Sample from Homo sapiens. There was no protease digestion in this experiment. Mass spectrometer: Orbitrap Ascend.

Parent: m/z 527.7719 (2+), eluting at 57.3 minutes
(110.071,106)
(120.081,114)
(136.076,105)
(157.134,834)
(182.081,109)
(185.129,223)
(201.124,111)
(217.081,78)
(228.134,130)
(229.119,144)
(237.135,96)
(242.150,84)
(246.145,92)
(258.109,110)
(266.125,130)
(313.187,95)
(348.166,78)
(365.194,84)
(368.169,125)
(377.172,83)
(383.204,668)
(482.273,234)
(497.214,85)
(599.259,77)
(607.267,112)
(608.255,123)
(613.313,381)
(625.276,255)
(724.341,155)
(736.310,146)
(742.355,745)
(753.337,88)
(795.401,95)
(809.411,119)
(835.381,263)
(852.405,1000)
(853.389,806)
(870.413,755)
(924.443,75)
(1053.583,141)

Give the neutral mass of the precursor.
From (m/z − 1.00728) × 2 we get 1053.529 Da.

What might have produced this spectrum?
ALQEMVHQV
Estimated confidence: almost certain
Alternative assignments: n/a

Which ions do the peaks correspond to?
110.07 immonium H, 157.13 a2, 185.13 b2, 228.13 y2-H2O, 229.12 y2-NH3, 237.14 int. VH, 242.15 int. LQ, 246.15 y2, 258.11 int. QE, 266.13 int. HQ, 313.19 b3, 365.19 y3-H2O, 383.20 y3, 482.27 y4, 497.21 int. EMVH, 613.31 y5, 724.34 y6-H2O, 742.36 y6, 852.41 y7-H2O, 853.39 y7-NH3, 870.41 y7

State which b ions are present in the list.
b2 and b3.

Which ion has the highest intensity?
That's y7-H2O at m/z 852.405, in other words the last 7 residues (QEMVHQV), charge 1+ after loss of water.

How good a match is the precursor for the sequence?
Computed m/z 527.7711, giving +1.5 ppm error.